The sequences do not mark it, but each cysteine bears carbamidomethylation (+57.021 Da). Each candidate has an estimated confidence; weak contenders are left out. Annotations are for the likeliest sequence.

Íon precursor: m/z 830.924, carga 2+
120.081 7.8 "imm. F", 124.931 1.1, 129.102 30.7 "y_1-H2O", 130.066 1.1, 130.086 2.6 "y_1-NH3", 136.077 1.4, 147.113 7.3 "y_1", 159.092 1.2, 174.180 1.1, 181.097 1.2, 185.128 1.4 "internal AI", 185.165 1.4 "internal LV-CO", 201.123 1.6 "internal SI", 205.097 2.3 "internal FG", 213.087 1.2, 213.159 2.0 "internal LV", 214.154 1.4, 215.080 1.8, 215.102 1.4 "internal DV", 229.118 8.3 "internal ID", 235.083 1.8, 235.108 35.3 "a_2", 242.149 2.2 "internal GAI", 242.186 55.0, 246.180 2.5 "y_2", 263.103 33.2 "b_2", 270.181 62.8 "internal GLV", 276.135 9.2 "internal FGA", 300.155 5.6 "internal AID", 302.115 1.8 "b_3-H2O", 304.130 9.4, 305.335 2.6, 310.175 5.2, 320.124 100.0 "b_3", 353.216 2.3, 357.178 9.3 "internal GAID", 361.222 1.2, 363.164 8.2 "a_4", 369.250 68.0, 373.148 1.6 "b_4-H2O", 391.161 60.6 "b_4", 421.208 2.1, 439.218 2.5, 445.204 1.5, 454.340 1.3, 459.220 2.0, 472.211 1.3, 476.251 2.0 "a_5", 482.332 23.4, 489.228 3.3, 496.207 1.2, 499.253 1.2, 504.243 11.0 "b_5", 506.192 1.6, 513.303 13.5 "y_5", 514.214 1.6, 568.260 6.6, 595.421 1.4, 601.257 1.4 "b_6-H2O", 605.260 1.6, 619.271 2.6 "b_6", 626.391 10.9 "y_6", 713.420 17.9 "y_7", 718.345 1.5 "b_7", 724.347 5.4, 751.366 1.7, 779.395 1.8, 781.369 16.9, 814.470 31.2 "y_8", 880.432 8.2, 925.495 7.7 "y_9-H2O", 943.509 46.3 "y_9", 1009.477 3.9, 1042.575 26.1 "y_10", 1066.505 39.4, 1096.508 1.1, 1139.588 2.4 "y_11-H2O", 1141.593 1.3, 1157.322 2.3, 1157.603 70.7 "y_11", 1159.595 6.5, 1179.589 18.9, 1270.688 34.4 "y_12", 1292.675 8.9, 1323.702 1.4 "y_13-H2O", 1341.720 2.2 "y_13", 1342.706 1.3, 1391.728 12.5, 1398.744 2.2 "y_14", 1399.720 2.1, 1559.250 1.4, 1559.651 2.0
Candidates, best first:
* DFGAIDVETSIN(-17.03)GLVK [70%]
Measured neutral mass: 1659.833 Da

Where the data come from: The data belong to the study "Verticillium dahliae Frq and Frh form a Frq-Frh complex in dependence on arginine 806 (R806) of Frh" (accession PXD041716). The sample was sourced from Verticillium dahliae JR2. Sample conditions: strain: JR2; material: mycelium; medium: simulated xylem medium; time: 2 days; extract: GFP pull-down eluate. Cleaved with trypsin. The spectra were recorded on Q Exactive HF. Note that fragments of known charge are reported as if singly charged.